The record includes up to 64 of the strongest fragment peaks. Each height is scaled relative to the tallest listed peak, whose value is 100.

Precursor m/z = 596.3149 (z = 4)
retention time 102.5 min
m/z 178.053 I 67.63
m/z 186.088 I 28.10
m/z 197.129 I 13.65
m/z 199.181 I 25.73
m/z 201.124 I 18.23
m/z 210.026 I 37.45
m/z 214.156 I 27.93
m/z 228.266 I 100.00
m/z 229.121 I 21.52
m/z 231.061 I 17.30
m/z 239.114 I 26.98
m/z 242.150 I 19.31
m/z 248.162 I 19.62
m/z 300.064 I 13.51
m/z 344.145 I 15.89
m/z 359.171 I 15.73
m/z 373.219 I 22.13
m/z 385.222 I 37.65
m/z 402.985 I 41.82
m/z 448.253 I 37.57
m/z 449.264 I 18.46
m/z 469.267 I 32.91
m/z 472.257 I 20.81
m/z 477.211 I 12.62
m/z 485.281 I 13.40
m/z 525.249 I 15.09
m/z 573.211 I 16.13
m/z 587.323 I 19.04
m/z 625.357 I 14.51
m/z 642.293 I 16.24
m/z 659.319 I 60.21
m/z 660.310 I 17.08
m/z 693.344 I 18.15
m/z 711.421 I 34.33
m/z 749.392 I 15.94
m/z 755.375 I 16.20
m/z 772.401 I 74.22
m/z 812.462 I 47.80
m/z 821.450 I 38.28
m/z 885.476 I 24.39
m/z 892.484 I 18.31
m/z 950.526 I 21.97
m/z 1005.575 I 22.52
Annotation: {"248.162": "y2 +TK", "385.222": "y3 +H", "711.421": "y6 +NLV", "812.462": "y7 +T", "749.392": "y14++", "659.319": "b6", "772.401": "b7 +L", "885.476": "b8 +L", "642.293": "b6-NH3", "755.375": "b7-NH3", "344.145": "internal LDD", "359.171": "internal PFN", "472.257": "internal PFNL"}
First choice: DGKPFNLLLDDGGDLTNLVHTK
How sure: 0.90
Modifications: none | Mass error: +3.3 ppm | Matched intensity: 33% | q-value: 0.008 | Order not shown by the fragments: D1-N6, L9-L15, N17-V19, T21-K22

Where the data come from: Species sampled: Temnothorax nylanderi. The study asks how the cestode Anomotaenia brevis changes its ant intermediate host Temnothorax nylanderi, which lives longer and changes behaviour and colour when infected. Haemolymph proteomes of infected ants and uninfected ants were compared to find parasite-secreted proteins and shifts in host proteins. Enzymatic digestion was performed using trypsin. For these measurements the instrument was Q Exactive HF and fragmentation was done by HCD.